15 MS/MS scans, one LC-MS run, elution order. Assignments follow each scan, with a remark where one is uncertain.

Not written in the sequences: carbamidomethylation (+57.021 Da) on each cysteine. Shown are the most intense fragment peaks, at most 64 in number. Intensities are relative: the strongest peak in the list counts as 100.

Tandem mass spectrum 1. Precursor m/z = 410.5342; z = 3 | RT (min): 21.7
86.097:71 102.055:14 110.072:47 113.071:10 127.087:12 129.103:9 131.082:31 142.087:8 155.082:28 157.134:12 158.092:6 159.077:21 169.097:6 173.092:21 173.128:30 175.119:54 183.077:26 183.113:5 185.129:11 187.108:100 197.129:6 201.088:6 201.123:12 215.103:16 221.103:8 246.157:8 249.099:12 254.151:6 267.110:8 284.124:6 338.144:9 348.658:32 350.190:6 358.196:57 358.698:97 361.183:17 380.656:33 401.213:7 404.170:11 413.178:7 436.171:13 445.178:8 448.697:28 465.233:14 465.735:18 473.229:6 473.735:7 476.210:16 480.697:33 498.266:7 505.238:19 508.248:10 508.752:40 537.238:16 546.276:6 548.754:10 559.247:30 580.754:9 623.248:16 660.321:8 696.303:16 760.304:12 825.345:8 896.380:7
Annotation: no ion series assigned
Plausible peptides: no confident match

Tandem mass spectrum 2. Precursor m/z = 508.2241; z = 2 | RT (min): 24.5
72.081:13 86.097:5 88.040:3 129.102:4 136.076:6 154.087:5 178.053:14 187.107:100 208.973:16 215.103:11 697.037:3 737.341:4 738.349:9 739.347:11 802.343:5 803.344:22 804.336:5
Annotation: no ion series assigned
Plausible peptides: not identified

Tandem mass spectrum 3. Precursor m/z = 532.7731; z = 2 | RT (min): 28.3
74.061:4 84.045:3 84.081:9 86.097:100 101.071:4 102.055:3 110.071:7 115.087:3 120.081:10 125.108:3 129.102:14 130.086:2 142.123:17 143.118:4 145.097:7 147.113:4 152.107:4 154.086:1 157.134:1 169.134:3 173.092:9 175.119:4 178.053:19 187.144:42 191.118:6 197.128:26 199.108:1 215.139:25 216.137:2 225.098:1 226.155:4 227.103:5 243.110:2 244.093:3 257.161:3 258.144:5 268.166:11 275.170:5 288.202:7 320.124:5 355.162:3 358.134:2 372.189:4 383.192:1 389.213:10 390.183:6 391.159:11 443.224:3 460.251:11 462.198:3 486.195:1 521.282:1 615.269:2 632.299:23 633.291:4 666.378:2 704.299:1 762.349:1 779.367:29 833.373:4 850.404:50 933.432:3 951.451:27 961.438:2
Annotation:
- y1+ +R, 175.119
- y4+ +AFQ, 521.282
- y6+ +EE, 779.367
- y6++, 390.183
- y7+ +A, 850.404
- y8+ +T, 951.451
- b2+ +IT, 215.139
- y7-NH3+, 833.373
- b2-H2O+, 197.128
- b3-H2O+, 268.166
- a2+, 187.144
- int TA-CO, 145.097
- int TA, 173.092
- imm T, 74.061
- imm E-H2O, 84.045
- imm L/I, 86.097
- imm Q, 101.071
- imm E, 102.055
- imm F, 120.081
Plausible peptides:
1) ITAEEAFQR (0.75)
2) another sequence or form (0.25)

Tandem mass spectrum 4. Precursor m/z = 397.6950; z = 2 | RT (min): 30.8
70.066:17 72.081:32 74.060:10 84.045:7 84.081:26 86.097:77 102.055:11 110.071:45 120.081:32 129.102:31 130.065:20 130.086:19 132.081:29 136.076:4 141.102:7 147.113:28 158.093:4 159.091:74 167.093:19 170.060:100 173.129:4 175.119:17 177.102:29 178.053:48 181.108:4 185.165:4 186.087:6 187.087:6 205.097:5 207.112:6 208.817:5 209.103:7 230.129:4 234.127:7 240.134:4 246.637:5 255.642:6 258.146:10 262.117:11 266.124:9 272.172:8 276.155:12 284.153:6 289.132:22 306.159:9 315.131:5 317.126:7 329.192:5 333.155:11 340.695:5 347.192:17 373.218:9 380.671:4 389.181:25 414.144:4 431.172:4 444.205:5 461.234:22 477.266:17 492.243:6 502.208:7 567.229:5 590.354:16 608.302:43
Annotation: no ion series assigned
Plausible peptides: not identified

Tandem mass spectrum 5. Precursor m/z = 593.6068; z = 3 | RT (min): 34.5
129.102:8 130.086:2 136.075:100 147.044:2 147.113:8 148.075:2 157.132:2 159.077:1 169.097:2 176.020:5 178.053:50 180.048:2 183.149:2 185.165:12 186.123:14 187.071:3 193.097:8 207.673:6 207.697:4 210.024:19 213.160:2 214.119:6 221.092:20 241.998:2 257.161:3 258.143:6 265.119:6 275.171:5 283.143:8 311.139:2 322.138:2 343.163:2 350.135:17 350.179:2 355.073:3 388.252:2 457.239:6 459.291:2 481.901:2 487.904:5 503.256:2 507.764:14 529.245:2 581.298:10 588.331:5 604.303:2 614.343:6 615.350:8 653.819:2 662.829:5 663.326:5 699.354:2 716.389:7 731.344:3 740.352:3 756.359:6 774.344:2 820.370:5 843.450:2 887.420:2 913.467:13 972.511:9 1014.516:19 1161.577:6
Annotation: no ion series assigned
Plausible peptides: unassigned

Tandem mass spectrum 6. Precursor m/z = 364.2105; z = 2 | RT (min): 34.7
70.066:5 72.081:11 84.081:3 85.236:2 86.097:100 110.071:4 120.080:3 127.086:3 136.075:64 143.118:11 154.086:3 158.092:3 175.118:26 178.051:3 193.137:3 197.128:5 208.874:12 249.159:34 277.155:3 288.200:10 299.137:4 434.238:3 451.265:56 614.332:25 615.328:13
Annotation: no ion series assigned
Plausible peptides: not identified

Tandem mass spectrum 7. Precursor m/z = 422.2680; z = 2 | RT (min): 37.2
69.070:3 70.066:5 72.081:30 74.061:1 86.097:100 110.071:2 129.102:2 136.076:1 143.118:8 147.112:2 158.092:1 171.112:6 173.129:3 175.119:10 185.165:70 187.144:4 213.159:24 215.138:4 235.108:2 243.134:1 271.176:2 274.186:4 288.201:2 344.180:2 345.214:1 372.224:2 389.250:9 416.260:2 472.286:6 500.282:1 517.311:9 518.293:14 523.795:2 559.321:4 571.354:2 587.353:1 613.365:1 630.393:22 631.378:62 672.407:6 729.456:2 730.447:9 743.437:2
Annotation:
- y1+ +R, 175.119
- y2+ +L, 288.201
- y3+ +T, 389.250
- y4+ +E, 518.293
- y5+ +L, 631.378
- y6+ +V, 730.447
- b2+ +IV, 213.159
- y1-NH3+, 158.092
- y2-NH3+, 271.176
- y3-NH3+, 372.224
- y4-H2O+, 500.282
- y5-H2O+, 613.365
- a2+, 185.165
- int TL-CO, 187.144
- int TL, 215.138
- int LE, 243.134
- int LET, 344.180
- imm V, 72.081
- imm T, 74.061
- imm L/I, 86.097
Plausible peptides:
1) IVLETLR (0.98)
Error: -1.3 ppm | Protein match: Adenosylhomocysteinase (ahcY, A0A9R0UAE2) | Residues the ladder does not order: none
Further peaks fit a co-eluting peptide: LVITQLR/2 at m/z 421.78, with y3+ 416.260, y4+ 517.311, y5+ 630.393, y6+ 729.456

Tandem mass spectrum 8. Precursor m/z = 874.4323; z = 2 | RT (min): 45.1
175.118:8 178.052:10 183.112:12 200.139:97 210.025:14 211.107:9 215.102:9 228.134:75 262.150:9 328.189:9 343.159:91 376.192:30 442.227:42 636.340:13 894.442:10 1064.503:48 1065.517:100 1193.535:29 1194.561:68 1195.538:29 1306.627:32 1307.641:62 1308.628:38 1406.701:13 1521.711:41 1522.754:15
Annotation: no ion series assigned
Plausible peptides: unassigned

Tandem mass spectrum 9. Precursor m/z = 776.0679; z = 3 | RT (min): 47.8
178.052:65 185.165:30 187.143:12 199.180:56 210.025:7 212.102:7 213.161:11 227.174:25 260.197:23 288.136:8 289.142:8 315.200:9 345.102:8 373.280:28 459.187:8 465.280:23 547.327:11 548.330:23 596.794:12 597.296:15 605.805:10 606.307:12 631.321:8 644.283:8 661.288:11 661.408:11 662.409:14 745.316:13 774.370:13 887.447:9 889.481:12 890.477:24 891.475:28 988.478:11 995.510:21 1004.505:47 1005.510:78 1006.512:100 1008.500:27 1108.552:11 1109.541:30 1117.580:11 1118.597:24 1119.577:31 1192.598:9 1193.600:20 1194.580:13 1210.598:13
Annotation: no ion series assigned
Plausible peptides: not identified

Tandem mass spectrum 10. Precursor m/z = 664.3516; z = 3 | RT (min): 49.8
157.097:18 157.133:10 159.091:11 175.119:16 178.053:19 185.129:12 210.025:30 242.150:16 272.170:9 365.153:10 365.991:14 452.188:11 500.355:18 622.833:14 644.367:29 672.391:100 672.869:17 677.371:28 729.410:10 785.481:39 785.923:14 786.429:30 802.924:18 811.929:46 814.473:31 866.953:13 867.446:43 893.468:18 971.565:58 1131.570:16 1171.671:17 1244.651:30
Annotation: no ion series assigned
Plausible peptides: unknown

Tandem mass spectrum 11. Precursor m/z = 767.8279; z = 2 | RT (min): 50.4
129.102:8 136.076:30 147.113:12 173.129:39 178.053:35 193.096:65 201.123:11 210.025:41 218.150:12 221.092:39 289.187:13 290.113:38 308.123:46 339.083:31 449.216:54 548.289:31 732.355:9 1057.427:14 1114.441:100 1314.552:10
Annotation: no ion series assigned
Plausible peptides: none found

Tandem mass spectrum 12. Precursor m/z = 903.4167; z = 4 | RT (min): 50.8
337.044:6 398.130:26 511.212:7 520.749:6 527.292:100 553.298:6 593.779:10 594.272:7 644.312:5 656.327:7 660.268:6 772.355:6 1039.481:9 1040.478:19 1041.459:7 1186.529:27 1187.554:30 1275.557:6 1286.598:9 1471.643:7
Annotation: no ion series assigned
Plausible peptides: no peptide assigned

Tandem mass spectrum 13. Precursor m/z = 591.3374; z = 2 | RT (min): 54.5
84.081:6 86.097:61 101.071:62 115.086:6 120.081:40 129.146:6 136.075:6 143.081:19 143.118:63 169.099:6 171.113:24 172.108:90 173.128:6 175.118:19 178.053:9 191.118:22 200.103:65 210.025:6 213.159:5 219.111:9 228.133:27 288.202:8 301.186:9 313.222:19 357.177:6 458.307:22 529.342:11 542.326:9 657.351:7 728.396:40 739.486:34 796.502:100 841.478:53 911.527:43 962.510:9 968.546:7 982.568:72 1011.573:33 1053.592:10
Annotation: no ion series assigned
Plausible peptides: unknown
Several fragments fit a peptide of similar m/z: AVGILADLQGPK/2 at m/z 591.34, with b2+ 171.113, b3+ 228.133, y3+ 301.186, y5+ 542.326, y7+ 728.396, y8+ 841.478

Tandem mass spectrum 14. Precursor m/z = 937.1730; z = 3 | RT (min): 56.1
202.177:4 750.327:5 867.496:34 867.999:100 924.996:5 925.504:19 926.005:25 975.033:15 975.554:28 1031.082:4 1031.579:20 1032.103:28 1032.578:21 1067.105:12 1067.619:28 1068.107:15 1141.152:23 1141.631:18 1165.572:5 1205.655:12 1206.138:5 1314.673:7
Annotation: no ion series assigned
Plausible peptides: no confident match

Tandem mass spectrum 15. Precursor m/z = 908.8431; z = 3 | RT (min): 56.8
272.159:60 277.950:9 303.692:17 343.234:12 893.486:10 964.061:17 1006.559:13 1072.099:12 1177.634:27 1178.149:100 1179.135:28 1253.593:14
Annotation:
- y8+, 893.486
- y9+ +L, 1006.559
- y23++, 1177.634
- b3+ +TGL, 272.159
Plausible peptides:
1) TGLVPDTDLRPALAAGVALTAFQTGLR (0.60)
2) another sequence or form (0.40)

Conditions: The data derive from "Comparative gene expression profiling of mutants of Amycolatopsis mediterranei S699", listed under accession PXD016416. Taxonomy: Amycolatopsis mediterranei S699. Sample conditions: material: cells. Digestion protease: trypsin. Note that the instrument was Q Exactive.